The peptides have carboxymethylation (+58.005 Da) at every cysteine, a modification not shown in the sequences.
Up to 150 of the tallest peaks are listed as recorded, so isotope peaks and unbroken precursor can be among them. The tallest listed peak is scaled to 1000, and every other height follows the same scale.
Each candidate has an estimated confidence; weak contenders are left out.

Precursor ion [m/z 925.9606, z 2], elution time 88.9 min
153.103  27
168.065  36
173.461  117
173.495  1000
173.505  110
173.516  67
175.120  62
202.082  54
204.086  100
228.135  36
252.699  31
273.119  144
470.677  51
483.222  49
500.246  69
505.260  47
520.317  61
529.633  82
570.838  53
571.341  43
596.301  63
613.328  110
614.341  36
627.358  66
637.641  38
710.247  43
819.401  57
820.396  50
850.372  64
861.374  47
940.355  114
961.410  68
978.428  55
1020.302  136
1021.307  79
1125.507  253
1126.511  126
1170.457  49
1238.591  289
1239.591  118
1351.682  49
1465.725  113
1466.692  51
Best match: SNALNIIFQTDETEQK (0.99)
PTMs: none; Formula: C79H127N21O30; Theoretical neutral mass: 1849.9058 Da; Intensity explained: 39%; Bonds covered: 9 of 15; Neutral mass: 1849.907 Da
Fragment ions: b2 202.082, b3 273.119, b5-NH3 483.222, b5 500.246, y4 505.260, b6-NH3 596.301, b6 613.328, y7 850.372, y8-NH3 961.410, y8 978.428, y9 1125.507, y9 isotope 1126.511, y10 1238.591, y10 isotope 1239.591, y11 1351.682, y12 1465.725

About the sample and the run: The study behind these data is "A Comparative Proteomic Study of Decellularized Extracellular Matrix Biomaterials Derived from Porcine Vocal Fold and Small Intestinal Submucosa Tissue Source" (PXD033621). Derived from Sus scrofa. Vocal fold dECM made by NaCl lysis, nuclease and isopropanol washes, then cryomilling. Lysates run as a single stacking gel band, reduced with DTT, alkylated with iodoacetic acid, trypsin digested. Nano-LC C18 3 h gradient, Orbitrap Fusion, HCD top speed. Recorded for this sample: material: small intestinal submucosa; treatment: decellularized (commercial). The enzyme used for digestion was trypsin. Tandem mass spectra were obtained on Orbitrap Fusion.